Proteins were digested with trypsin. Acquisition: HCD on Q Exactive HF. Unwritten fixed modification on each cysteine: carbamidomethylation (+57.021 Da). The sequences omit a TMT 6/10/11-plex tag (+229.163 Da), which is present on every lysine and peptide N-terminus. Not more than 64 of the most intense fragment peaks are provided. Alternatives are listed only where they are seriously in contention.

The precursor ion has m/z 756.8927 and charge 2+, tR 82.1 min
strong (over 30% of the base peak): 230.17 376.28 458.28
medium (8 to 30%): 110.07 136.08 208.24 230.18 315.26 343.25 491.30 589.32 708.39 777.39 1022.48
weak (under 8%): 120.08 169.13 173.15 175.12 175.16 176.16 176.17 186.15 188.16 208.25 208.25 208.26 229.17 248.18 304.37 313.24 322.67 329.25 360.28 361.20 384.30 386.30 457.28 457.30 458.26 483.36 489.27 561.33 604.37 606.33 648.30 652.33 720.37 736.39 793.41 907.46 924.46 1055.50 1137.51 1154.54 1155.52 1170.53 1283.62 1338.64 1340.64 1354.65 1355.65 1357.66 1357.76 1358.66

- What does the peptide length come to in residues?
  It has 9 residues.

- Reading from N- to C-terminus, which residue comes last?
  K (lysine).

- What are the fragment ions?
  - y(1)+ +K, 376.28
- y(2)+ +D, 491.30
- y(3)+ +D, 606.33
- y(4)+ +N, 720.37
- y(5)+ +G, 777.39
- y(6)+ +F, 924.46
- y(7)+ +M, 1055.50
- y(8)+ +D, 1170.53
- b(1)+ +L, 343.25
- b(2)+ +D, 458.28
- b(3)+ +M, 589.32
- b(4)+ +F, 736.39
- b(5)+ +G, 793.41
- b(6)+ +N, 907.46
- b(7)+ +D, 1022.48
- b(8)+ +D, 1137.51
- a(1)+, 315.26
- a(3)+, 561.33
- a(4)+, 708.39
- imm(F), 120.08
- whole tag, 230.17

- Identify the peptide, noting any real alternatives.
  LDMFGNDDK (prob. 0.99)

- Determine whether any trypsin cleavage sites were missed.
  No missed cleavages.

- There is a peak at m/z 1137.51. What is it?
  m/z 1137.51 is b(8)+: the first 8 residues (LDMFGNDD), charge 1+.